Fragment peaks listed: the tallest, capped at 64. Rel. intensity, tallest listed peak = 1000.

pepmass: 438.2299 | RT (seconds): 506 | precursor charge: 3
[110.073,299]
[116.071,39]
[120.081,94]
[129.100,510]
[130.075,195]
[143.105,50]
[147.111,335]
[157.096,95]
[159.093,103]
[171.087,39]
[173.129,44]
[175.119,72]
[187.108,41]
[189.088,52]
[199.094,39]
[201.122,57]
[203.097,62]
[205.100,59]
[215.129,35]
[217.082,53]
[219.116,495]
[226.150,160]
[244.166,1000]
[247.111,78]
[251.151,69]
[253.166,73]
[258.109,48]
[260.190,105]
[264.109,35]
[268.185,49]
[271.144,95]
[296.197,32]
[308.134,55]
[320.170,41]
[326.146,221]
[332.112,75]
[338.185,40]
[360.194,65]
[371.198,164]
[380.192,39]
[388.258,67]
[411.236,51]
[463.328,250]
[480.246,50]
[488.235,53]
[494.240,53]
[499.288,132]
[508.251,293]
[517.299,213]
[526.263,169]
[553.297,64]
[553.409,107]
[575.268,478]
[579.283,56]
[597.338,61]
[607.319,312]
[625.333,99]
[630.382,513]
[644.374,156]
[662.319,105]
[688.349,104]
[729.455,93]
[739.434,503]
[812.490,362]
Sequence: STHLSVISEDPK
Est. probability: 99%
Mods: none; Formula: C56H93N15O21; Monoisotopic mass: 1311.6670 Da; Mass error: +0.6 ppm; Explained intensity: 39%; Backbone bonds with an ion: 8 of 11; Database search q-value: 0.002; Neutral mass: 1311.668 Da; Specificity: one end was not made by the enzyme; Order not fixed by the main ion series: S1-T2, L4-S5, E9-D10
Peak assignments: 147.111 = y1, 244.166 = y2, 488.235 = y4, 575.268 = y5, 688.349 = y6, 189.088 = b2, 326.146 = b3, 526.263 = b5, 625.333 = b6, 308.134 = b3-H2O, 508.251 = b5-H2O, 607.319 = b6-H2O, 597.338 = a6, 320.170 = internal-HLS-H2O, 332.112 = internal-SED, 338.185 = internal-HLS, 110.073 = immonium H

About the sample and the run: The digesting enzyme was trypsin.